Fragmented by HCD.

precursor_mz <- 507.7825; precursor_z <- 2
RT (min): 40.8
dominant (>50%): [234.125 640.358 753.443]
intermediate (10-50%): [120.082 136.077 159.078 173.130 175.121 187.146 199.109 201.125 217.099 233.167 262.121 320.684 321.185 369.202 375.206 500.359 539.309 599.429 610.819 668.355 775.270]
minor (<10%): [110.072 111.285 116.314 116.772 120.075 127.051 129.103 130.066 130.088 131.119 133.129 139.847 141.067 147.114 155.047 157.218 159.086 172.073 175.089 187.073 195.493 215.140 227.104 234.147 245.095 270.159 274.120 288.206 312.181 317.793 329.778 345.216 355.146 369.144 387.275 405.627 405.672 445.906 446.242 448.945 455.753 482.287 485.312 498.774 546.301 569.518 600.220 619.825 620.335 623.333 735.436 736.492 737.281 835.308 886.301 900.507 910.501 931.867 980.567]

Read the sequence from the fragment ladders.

The precursor at m/z 507.7825, charge 2+, has a neutral mass of 1013.550 Da.

y series, C-terminal end first, starting from the mass of water plus a proton (19.018):
y1 175.121: +156.103 = R
y2 312.181: +137.060 = H
y3 369.202: +57.021 = G
y4 482.287: +113.085 = L/I
y5 539.309: +57.022 = G
y6 640.358: +101.049 = T
y7 753.443: +113.085 = L/I
y8 900.507: +147.064 = F
Going from the last y ion to the whole peptide (MH+): 114.05 = N

b series, reading in from the N-terminus, initial value a proton (1.007):
b2 262.121: +261.114 = possibly F + N
b3 375.206: +113.085 = L/I

We match the spectrum to NFLTGLGHR, calculated mass 1013.541 Da. Note that the steps do not separate L from I.

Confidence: 99%
What each peak is:
Imm-H 110.072
Imm-F 120.082
int. TG-H2O 141.067
int. TG 159.078
y1+ 175.121
int. LT-CO 187.146
int. LT 215.140
a2+ 234.125
b2-NH3+ 245.095
b2+ 262.121
y5++ 270.159
y2+ 312.181
y6++ 320.684
y3+ 369.202
b3+ 375.206
y4+ 482.287
prec-H2O++ 498.774
y5+ 539.309
y6-NH3+ 623.333
y6+ 640.358
y7-H2O+ 735.436
y7+ 753.443
y8+ 900.507